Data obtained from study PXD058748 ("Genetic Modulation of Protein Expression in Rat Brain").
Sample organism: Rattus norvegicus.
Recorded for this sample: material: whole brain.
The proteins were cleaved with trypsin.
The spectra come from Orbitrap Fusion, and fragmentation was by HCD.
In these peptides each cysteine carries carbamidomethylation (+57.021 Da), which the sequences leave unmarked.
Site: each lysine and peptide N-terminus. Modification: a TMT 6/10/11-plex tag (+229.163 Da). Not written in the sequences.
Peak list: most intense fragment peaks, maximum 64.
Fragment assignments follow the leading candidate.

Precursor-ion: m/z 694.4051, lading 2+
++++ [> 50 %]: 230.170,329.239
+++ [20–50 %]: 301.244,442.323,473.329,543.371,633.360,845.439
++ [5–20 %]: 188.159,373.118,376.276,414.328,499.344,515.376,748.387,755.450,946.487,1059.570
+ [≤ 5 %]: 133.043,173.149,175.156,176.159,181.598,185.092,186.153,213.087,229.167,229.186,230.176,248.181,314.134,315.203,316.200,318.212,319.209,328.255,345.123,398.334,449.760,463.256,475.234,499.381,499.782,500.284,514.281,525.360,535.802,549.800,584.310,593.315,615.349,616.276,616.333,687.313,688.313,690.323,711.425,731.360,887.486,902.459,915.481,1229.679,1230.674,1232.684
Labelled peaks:
ion	m/z
y1 +K	376.276
y2 +P	473.329
y3 +C	633.360
y4 +D	748.387
y5 +P	845.439
y6 +T	946.487
y7 +L	1059.570
b1 +V	329.239
b2 +L	442.323
b3 +T	543.371
b5 +PD	755.450
b6 +C	915.481
y3-H2O	615.349
y3-NH3	616.333
y4-NH3	731.360
b3-H2O	525.360
a1	301.244
a2	414.328
a3	515.376
a6	887.486
int(PD-CO)	185.092
int(PD)	213.087
int(TPD)	314.134
int(PDC)	373.118
immonium C(cam)	133.043
cleaved tag	230.170
Sequence: VLTPDCPK
Match confidence: 99%
Modifications: only the fixed ones
Chemical formula: C56[13C]8H108N12[15N]2O17S
Precursor error: +0.7 ppm
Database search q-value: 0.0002
Protein match: Glutamate receptor 4 (Gria4, P19493)
Order not fixed by the main ion series: none